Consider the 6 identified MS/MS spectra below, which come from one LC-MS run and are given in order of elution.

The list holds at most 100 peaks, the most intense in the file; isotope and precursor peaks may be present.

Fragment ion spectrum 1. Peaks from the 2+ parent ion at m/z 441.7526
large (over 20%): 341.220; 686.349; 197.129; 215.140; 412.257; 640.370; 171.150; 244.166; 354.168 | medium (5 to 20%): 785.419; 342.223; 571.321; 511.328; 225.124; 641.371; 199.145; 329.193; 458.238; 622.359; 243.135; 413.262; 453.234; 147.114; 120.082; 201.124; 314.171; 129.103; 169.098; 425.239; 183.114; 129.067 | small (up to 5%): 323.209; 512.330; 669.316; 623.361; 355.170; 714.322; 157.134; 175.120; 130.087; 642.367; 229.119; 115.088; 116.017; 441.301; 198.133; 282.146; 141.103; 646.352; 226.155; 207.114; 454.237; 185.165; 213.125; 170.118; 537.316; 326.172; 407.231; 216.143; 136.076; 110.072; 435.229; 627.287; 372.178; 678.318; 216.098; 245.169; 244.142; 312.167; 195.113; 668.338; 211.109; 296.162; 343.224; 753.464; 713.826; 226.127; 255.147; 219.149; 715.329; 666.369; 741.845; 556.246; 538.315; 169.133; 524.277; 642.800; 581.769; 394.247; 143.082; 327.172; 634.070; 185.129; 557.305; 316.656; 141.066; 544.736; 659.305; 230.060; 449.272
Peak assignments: y1-H2O 129.103; y1-NH3 130.087; int. AP-CO 141.103; y1 147.114; int. AP 169.098; int. PP 195.113; int. EV-CO 201.124; int. EV-H2O 211.109; a2 215.140; a2 isotope 216.143; b2-H2O 225.124; b2-H2O isotope 226.127; y2-H2O 226.155; int. EV 229.119; b2 243.135; y2 244.166; y2 isotope 245.169; y3-H2O 323.209; y3 341.220; y3 isotope 342.223; y3 2nd isotope 343.224; b3-H2O 354.168; b3-H2O isotope 355.170; b3 372.178; y4-H2O 394.247; y4 412.257; y4 isotope 413.262; b4-H2O 453.234; b4-H2O isotope 454.237; y5 511.328; y5 isotope 512.330; b5-H2O 524.277; y6-H2O 622.359; y6-H2O isotope 623.361; y6 640.370; y6 isotope 641.371
Sequence: EIEVAPPK
Match probability: 99%
Matched intensity: 55%
Cleavages seen: 6 of 7
Stretches of unproven order: E1-I2

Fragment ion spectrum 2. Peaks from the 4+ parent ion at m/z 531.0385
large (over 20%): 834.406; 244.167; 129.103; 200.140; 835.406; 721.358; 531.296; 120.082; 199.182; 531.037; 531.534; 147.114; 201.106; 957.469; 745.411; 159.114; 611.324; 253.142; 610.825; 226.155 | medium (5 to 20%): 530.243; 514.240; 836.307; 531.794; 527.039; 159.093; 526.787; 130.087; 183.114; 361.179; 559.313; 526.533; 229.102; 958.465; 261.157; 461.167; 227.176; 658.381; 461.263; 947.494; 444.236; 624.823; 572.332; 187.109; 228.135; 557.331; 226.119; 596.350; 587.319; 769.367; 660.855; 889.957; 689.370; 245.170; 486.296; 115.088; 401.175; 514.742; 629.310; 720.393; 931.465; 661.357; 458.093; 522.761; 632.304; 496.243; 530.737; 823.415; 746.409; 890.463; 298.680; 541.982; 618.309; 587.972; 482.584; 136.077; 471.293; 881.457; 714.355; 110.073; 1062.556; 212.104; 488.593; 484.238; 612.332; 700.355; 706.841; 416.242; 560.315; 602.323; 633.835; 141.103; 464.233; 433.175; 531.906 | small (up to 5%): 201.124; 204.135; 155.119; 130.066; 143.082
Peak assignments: F immonium 120.082; y1-H2O 129.103; y1-NH3 130.087; y1 147.114; W immonium 159.093; y2-H2O 226.155; y2 244.167; y2 isotope 245.170; a3 416.242; b3 444.236; b13^3 488.593; precursor-H2O^4 526.533; precursor-NH3^4 526.787; precursor-NH3^4 isotope 527.039; precursor^4 531.037; y5 559.313; y5 isotope 560.315; b4 572.332; y11^2 587.319; b11^2 624.823; y6 658.381; y12^2 660.855; y12^2 isotope 661.357; y7 745.411; y7 isotope 746.409; b16^2 889.957; b16^2 isotope 890.463; b10 1062.556
Sequence: RTWKGTAFGGWKSVESVPK
Match probability: 99%
Matched intensity: 33%
Cleavages seen: 12 of 18
Stretches of unproven order: R1-W3, G5-A7, E15-S16

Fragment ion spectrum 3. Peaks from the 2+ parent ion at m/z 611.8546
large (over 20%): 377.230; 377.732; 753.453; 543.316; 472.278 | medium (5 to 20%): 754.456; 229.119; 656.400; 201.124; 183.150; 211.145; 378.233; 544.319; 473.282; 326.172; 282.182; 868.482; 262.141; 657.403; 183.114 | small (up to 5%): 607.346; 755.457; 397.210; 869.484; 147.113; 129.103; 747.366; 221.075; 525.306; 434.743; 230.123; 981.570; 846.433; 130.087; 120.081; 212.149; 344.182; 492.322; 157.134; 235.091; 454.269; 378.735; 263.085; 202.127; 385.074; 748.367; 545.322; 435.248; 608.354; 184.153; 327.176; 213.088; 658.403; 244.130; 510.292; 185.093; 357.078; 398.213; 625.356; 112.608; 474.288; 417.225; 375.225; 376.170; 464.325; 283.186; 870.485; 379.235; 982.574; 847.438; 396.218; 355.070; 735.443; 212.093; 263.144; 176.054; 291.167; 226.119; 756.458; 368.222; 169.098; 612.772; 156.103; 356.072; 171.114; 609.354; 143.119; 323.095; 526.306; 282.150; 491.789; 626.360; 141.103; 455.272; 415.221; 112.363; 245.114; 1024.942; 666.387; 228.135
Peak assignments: y1-H2O 129.103; y1-NH3 130.087; int. AP-CO 141.103; y1 147.113; int. AP 169.098; int. PL-CO 183.150; int. PL-CO isotope 184.153; int. DP-CO 185.093; int. ID-CO 201.124; int. ID-CO isotope 202.127; int. PL 211.145; int. PL isotope 212.149; int. DP 213.088; int. ID 229.119; int. ID isotope 230.123; y2-H2O 244.130; y2-NH3 245.114; y2 262.141; y2 isotope 263.144; int. PLA 282.182; int. PLA isotope 283.186; int. IDP 326.172; int. IDP isotope 327.176; y7-H2O^2 368.222; y3 375.225; y7^2 377.230; y7^2 isotope 377.732; y7^2 2nd isotope 378.233; y7^2 3rd isotope 378.735; int. PLAP 379.235; int. DPLA 397.210; int. DPLA isotope 398.213; y8^2 434.743; y8^2 isotope 435.248; y4-H2O 454.269; y4-H2O isotope 455.272; y4 472.278; y4 isotope 473.282; y4 2nd isotope 474.288; int. PLAPL 492.322; y5-H2O 525.306; y5-H2O isotope 526.306; y5 543.316; y5 isotope 544.319; y5 2nd isotope 545.322; int. PLAPLD 607.346; int. PLAPLD isotope 608.354; int. PLAPLD 2nd isotope 609.354; y6 656.400; y6 isotope 657.403; y6 2nd isotope 658.403; y7-H2O 735.443; y7 753.453; y7 isotope 754.456; y7 2nd isotope 755.457; y7 3rd isotope 756.458; y8 868.482; y8 isotope 869.484; y8 2nd isotope 870.485; y9 981.570; y9 isotope 982.574
Sequence: (+42.01)-AKIDPLAPLDK
Match probability: 99%
Matched intensity: 92%
Cleavages seen: 9 of 10
Stretches of unproven order: A1-K2

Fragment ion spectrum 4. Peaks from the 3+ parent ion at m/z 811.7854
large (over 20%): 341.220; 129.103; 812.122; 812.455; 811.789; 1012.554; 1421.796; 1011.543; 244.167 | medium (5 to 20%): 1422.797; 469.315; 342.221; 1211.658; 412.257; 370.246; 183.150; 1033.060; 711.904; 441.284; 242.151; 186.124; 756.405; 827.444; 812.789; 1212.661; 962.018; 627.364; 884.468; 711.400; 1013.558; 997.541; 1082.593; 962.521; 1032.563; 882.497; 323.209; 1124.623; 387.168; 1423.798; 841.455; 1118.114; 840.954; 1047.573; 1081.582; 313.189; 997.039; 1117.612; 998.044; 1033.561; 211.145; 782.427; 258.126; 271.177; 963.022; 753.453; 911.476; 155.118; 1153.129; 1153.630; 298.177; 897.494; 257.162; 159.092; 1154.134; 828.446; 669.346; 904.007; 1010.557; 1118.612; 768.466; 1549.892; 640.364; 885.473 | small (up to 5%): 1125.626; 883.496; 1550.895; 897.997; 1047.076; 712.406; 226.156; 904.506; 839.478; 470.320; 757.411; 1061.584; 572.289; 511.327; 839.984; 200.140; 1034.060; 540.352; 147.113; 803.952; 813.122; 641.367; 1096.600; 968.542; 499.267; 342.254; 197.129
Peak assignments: y1-H2O 129.103; y1 147.113; W immonium 159.092; int. PL-CO 183.150; int. GK 186.124; b2 200.140; int. PL 211.145; y2-H2O 226.156; int. AAV 242.151; y2 244.167; int. AGK 257.162; int. AW 258.126; b3 271.177; int. PLS 298.177; int. AAVA 313.189; y3-H2O 323.209; y3 341.220; y3 isotope 342.221; a4 342.254; b4 370.246; int. AWE 387.168; y4 412.257; b5 441.284; y5 511.327; b6 627.364; y6 640.364; y6 isotope 641.367; int. PLSIEE 669.346; y13^2 711.400; y13^2 isotope 711.904; y13^2 2nd isotope 712.406; y7 753.453; b7 756.405; b7 isotope 757.411; y15^2 803.952; precursor^3 811.789; precursor^3 isotope 812.122; precursor^3 2nd isotope 812.455; precursor^3 3rd isotope 812.789; b8 827.444; b8 isotope 828.446; y16^2 839.478; y16^2 isotope 839.984; b16^2 840.954; b16^2 isotope 841.455; y8 882.497; y8 isotope 883.496; b9 884.468; b9 isotope 885.473; b17^2 897.494; b17^2 isotope 897.997; y17^2 904.007; y17^2 isotope 904.506; b18^2 962.018; b18^2 isotope 962.521; b18^2 2nd isotope 963.022; y18^2 997.039; y18^2 isotope 997.541; y18^2 2nd isotope 998.044; y9 1011.543; b10 1012.554; b10 isotope 1013.558; y19^2 1032.563; y19^2 isotope 1033.060; y19^2 2nd isotope 1033.561; y19^2 3rd isotope 1034.060; b20^2 1047.076; b20^2 isotope 1047.573; y21^2 1117.612; y21^2 isotope 1118.114; y21^2 2nd isotope 1118.612; y10 1124.623; y10 isotope 1125.626; y22^2 1153.129; y22^2 isotope 1153.630; y22^2 2nd isotope 1154.134; y11 1211.658; y11 isotope 1212.661; y13 1421.796; y13 isotope 1422.797; y13 2nd isotope 1423.798; y14 1549.892; y14 isotope 1550.895
Sequence: KAAVAWEAGKPLSIEEIEVAPPK
Match probability: 99%
Matched intensity: 90%
Cleavages seen: 21 of 22
Stretches of unproven order: P11-L12

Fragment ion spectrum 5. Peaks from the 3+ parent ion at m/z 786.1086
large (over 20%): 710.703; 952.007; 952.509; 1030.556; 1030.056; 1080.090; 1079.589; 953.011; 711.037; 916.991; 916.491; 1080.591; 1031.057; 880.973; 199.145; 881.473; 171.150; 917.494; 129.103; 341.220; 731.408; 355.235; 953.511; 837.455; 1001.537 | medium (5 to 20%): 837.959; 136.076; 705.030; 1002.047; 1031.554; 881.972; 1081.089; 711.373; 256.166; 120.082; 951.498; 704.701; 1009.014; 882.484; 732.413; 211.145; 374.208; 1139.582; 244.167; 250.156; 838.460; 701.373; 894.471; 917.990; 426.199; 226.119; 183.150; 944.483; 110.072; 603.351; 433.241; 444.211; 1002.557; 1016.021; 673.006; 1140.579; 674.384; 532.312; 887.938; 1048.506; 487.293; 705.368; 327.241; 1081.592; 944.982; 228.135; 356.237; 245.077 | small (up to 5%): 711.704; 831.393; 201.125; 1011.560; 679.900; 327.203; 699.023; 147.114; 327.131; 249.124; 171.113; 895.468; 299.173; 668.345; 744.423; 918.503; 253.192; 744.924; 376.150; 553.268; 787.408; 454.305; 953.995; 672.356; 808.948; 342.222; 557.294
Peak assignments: F immonium 120.082; int. VA 171.113; a2 171.150; b2 199.145; int. VT 201.125; int. GVA 228.135; int. VVG 256.166; int. GVAA 299.173; int. VGVA 327.203; a4 327.241; int. QLV 341.220; int. QLV isotope 342.222; b4 355.235; b4 isotope 356.237; b5 454.305; y12^2 679.900; y13^2 744.423; y13^2 isotope 744.924; y14^2 808.948; y15^2 837.455; y15^2 isotope 837.959; y15^2 2nd isotope 838.460; y16^2 880.973; y16^2 isotope 881.473; y16^2 2nd isotope 881.972; y17^2 916.491; y17^2 isotope 916.991; y17^2 2nd isotope 917.494; y17^2 3rd isotope 917.990; y18^2 952.007; y18^2 isotope 952.509; y18^2 2nd isotope 953.011; y18^2 3rd isotope 953.511; y19^2 1001.537; y19^2 isotope 1002.047; y19^2 2nd isotope 1002.557; y20^2 1030.056; y20^2 isotope 1030.556; y20^2 2nd isotope 1031.057; y20^2 3rd isotope 1031.554; y21^2 1079.589; y21^2 isotope 1080.090; y21^2 2nd isotope 1080.591; y21^2 3rd isotope 1081.089
Sequence: VVVGVAASGEEIATRPFQLVTGR
Match probability: 99%
Matched intensity: 65%
Cleavages seen: 10 of 22
Stretches of unproven order: I12-R23

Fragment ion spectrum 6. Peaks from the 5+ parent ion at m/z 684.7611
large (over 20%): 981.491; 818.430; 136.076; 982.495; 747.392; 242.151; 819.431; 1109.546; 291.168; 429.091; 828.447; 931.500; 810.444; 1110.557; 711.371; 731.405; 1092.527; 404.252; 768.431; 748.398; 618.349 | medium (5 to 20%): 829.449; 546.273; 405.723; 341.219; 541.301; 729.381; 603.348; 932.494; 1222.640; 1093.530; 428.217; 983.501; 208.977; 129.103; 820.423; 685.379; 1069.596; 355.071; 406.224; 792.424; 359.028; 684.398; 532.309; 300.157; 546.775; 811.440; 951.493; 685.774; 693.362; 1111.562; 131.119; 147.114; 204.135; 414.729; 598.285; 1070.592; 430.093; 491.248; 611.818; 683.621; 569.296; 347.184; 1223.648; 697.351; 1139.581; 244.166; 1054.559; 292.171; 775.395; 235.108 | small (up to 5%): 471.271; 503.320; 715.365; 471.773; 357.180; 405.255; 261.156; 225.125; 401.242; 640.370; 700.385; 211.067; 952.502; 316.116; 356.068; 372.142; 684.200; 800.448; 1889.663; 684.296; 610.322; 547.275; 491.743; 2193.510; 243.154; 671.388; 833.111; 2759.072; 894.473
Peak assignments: y1-H2O 129.103; Y immonium 136.076; y1 147.114; y2 204.135; int. YA 235.108; int. LQ 242.151; int. LQ isotope 243.154; y3 291.168; y3 isotope 292.171; int. DAL 300.157; int. AED 316.116; int. VLQ 341.219; int. DLQ 357.180; int. LSTV 401.242; y4 404.252; y4 isotope 405.255; int. IQDA 428.217; y9^2 491.248; y5 503.320; y10-H2O^2 546.273; y10-H2O^2 isotope 546.775; y10-H2O^2 2nd isotope 547.275; y11^2 611.818; y6 618.349; y7-H2O 729.381; y7 747.392; y7 isotope 748.398; y8 818.430; y8 isotope 819.431; y9 981.491; y9 isotope 982.495; y9 2nd isotope 983.501; y10-NH3 1092.527; y10-NH3 isotope 1093.530; y10 1109.546; y10 isotope 1110.557; y10 2nd isotope 1111.562; y11 1222.640; y11 isotope 1223.648
Sequence: LSSDLQQVGGASARIQDALSTVLQYAEDVLSGK
Match probability: 90%
Matched intensity: 58%
Cleavages seen: 11 of 32
Stretches of unproven order: L1-V22

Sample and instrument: Sampled organism(s): Homo sapiens. Fragmentation: HCD.